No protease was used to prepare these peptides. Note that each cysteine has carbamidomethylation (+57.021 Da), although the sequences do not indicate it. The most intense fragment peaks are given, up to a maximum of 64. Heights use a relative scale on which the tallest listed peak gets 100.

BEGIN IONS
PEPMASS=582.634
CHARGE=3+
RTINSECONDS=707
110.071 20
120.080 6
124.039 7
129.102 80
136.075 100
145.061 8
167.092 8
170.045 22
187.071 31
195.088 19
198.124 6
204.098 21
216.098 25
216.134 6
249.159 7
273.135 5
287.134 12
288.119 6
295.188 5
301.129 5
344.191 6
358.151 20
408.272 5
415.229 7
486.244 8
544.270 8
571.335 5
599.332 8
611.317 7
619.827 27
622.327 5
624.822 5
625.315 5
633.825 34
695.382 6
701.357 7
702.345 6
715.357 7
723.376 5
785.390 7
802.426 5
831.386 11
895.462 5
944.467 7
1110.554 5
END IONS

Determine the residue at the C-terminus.
Residue: alanine (A).

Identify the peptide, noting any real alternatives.
KSQAETGEIKGHYLNA [almost certain, 99%]

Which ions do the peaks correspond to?
110.071: H immonium; 136.075: Y immonium; 167.092: int GH-CO; 187.071: y2-NH3; 195.088: int GH; 198.124: b2-H2O; 204.098: y2; 216.098: int SQ; 216.134: b2; 273.135: int HY-CO; 287.134: int SQA; 288.119: int ETG; 301.129: int HY; 344.191: b3; 358.151: int GHY; 415.229: b4; 486.244: int KGHY; 544.270: b5; 624.822: b12-H2O^2; 625.315: b12-NH3^2; 633.825: b12^2; 702.345: b7; 715.357: b13^2; 785.390: y7-NH3; 802.426: y7; 831.386: b8; 944.467: b9

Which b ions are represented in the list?
b2, b3, b4, b5, b7, b8, b9, b12 and b13.

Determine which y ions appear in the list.
y2 and y7.

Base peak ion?
m/z 136.075 is assigned as Y immonium, that is, the immonium ion of tyrosine.